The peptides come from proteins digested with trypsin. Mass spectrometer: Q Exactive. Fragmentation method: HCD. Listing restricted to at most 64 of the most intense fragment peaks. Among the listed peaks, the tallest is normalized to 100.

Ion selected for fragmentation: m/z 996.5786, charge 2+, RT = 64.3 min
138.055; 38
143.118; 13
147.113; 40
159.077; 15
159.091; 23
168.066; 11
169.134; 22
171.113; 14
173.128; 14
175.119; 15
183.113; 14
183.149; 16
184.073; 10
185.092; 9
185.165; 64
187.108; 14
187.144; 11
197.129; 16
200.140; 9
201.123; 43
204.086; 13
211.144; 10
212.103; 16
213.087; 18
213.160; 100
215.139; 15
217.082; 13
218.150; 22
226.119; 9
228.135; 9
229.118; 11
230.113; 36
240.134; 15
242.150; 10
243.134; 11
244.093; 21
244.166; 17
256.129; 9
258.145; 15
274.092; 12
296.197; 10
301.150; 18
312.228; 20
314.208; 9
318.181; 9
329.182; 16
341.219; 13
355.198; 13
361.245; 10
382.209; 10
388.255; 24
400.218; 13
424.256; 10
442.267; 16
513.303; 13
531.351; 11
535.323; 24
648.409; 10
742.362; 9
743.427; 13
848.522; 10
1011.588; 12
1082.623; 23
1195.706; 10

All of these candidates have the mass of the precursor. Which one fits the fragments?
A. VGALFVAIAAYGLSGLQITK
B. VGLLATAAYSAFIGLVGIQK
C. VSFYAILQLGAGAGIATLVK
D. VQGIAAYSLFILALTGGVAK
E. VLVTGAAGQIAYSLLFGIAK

Final answer: E, VLVTGAAGQIAYSLLFGIAK. Ion matches (b and y): 4 for A, 2 for B, 3 for C, 3 for D and 11 for E.

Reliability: 99%
Peaks accounted for: y1 at 147.113; a2 at 185.165; y2-18 at 200.140; y2-17 at 201.123; int. TGA-18 at 212.103; b2 at 213.160; y2 at 218.150; int. TGA at 230.113; int. VTG-18 at 240.134; int. GIA at 242.150; int. VTG at 258.145; int. TGAA at 301.150; b3 at 312.228; y3-17 at 314.208; int. LFG at 318.181; int. VTGA at 329.182; y4 at 388.255; y5 at 535.323; y6 at 648.409; y8 at 848.522; y9 at 1011.588; y10 at 1082.623; y11 at 1195.706